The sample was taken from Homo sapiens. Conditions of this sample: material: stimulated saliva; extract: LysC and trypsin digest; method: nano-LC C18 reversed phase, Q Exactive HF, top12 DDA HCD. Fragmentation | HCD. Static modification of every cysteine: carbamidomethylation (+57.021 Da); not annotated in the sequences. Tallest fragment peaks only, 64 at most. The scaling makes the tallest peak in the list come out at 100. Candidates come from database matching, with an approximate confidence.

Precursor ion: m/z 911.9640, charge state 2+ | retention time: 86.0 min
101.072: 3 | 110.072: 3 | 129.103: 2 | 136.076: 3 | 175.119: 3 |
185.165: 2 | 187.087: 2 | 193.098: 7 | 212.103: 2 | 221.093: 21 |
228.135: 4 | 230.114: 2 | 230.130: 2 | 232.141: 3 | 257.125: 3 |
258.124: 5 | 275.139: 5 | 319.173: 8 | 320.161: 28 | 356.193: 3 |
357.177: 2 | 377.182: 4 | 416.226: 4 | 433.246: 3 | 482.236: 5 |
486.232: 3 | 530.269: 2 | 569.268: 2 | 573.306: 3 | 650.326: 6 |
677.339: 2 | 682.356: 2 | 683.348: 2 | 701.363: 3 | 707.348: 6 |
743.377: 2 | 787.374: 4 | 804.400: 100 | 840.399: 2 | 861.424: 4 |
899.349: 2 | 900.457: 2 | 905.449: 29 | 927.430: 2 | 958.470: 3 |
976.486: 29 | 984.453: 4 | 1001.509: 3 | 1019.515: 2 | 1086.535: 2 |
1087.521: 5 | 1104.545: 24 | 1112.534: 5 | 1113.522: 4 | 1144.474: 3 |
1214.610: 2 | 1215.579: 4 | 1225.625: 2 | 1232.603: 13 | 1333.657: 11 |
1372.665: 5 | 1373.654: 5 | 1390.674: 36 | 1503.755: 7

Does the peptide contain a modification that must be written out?
No, nothing to report.

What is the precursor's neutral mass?
The calculation (m/z − 1.00728) × 2 returns 1821.913 Da.

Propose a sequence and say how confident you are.
GYVIGTQQATPGPAYSGR 99%

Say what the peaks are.
y1	175.119
y2	232.141
y3	319.173
y4	482.236
y6	650.326
y7	707.348
y8	804.400
y9	905.449
y10	976.486
y11	1104.545
y12	1232.603
y13	1333.657
y14	1390.674
y15	1503.755
b2	221.093
b3	320.161
b4	433.246
b10	1019.515
y8-NH3	787.374
y10-H2O	958.470
y11-H2O	1086.535
y11-NH3	1087.521
y12-NH3	1215.579
y14-H2O	1372.665
y14-NH3	1373.654
y15-H2O++	743.377
b6-H2O	573.306
b7-H2O	701.363
b9-H2O	900.457
b10-H2O	1001.509
a2	193.098
internal-TQ-H2O	212.103
internal-TQ	230.114
internal-QQ	257.125
internal-PGPAY	486.232
imm(Q)	101.072
imm(Y)	136.076

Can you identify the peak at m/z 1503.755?
The peak at m/z 1503.755 comes from y15, that is, the last 15 residues (IGTQQATPGPAYSGR), charge 1+.